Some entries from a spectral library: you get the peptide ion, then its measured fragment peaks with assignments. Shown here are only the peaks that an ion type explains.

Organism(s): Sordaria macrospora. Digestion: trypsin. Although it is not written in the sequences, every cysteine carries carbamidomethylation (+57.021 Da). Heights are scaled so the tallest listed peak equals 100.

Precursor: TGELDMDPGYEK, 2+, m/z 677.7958
{102.054, 10} (E immonium)
{129.102, 2} (y1-H2O)
{131.081, 6} (a2)
{141.065, 1} (b2-H2O)
{147.113, 3} (y1)
{155.081, 1} (internal PG)
{159.076, 32} (b2)
{187.071, 8} (internal GE)
{215.139, 5} (internal EL-CO)
{229.117, 2} (internal LD)
{243.134, 2} (internal EL)
{258.145, 3} (y2-H2O)
{260.124, 3} (a3)
{270.109, 4} (b3-H2O)
{276.154, 5} (y2)
{288.118, 39} (b3)
{300.156, 2} (internal GEL)
{318.145, 3} (internal PGY)
{401.200, 3} (b4)
{439.216, 5} (y3)
{447.188, 10} (internal PGYE)
{496.241, 3} (y4)
{498.217, 3} (b5-H2O)
{516.229, 4} (b5)
{575.283, 6} (y5-H2O)
{593.293, 100} (y5)
{708.320, 8} (y6)
{839.359, 12} (y7)
{954.385, 31} (y8)
{1067.465, 16} (y9)
{1196.505, 2} (y10)
Confidence: near certain

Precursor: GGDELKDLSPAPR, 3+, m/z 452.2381
{115.051, 5} (b2)
{141.103, 4} (internal PA-CO)
{169.097, 5} (internal PA)
{173.056, 2} (internal GD)
{175.119, 5} (y1)
{201.124, 3} (internal LS)
{220.634, 26} (y4 2+)
{230.077, 5} (b3)
{245.077, 5} (internal DE)
{255.145, 11} (y2-NH3)
{272.172, 19} (y2)
{341.109, 2} (b4-H2O)
{343.209, 14} (y3)
{357.214, 3} (internal LKD)
{358.165, 2} (b7 2+)
{359.121, 3} (b4)
{423.234, 2} (y4-NH3)
{440.262, 100} (y4)
{444.245, 3} (internal KDLS)
{472.200, 4} (b5)
{486.257, 2} (internal DELK)
{527.294, 14} (y5)
{600.297, 2} (b6)
{640.383, 4} (y6)
{697.311, 4} (b7-H2O)
{715.327, 19} (b7)
{755.402, 5} (y7)
{800.414, 11} (a8)
{810.398, 2} (b8-H2O)
{828.411, 14} (b8)
{897.429, 2} (b9-H2O)
{915.443, 3} (b9)
Confidence: near certain

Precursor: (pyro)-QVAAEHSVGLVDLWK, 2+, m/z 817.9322
{129.102, 15} (y1-H2O)
{130.086, 19} (y1-NH3)
{147.113, 37} (y1)
{159.092, 64} (W immonium)
{201.087, 7} (internal AE)
{282.145, 29} (b3)
{316.166, 11} (y2-NH3)
{325.187, 8} (a4)
{333.192, 57} (y2)
{353.182, 20} (b4)
{446.276, 27} (y3)
{561.305, 20} (y4)
{568.311, 11} (y10-H2O 2+)
{577.322, 20} (y10 2+)
{591.286, 17} (a6)
{619.282, 39} (b6)
{688.307, 14} (b7-H2O)
{706.315, 33} (b7)
{712.876, 7} (y13 2+)
{787.374, 30} (b8-H2O)
{805.387, 20} (b8)
{808.920, 20} (prec-H2O 2+)
{830.477, 48} (y7)
{862.408, 34} (b9)
{929.539, 27} (y8)
{975.487, 42} (b10)
{1016.580, 53} (y9)
{1074.556, 22} (b11)
{1153.638, 31} (y10)
{1171.565, 8} (b12-H2O)
{1189.585, 100} (b12)
{1274.669, 9} (a13)
{1282.676, 7} (y11)
{1284.657, 6} (b13-H2O)
{1302.666, 48} (b13)
Confidence: near certain

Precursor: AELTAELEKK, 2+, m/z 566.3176
{84.081, 16} (K-NH3 immonium)
{86.097, 39} (L/I immonium)
{102.055, 10} (E immonium)
{129.102, 30} (y1-H2O)
{130.086, 5} (y1-NH3)
{147.113, 11} (y1)
{173.092, 61} (a2)
{187.144, 9} (internal LT-CO)
{197.129, 5} (internal LT-H2O)
{201.087, 100} (b2)
{215.139, 14} (internal LT)
{243.134, 5} (internal EL)
{275.207, 20} (y2)
{302.134, 5} (internal TAE)
{314.171, 14} (b3)
{397.208, 7} (b4-H2O)
{404.251, 7} (y3)
{409.732, 7} (y7 2+)
{415.219, 12} (b4)
{443.213, 4} (internal AELE)
{466.277, 21} (y8 2+)
{517.334, 13} (y4)
{521.791, 8} (y9-H2O 2+)
{530.798, 6} (y9 2+)
{557.312, 5} (prec-H2O 2+)
{646.379, 16} (y5)
{717.414, 42} (y6)
{800.444, 5} (y7-H2O)
{818.461, 80} (y7)
{913.540, 6} (y8-H2O)
{931.551, 51} (y8)
Confidence: near certain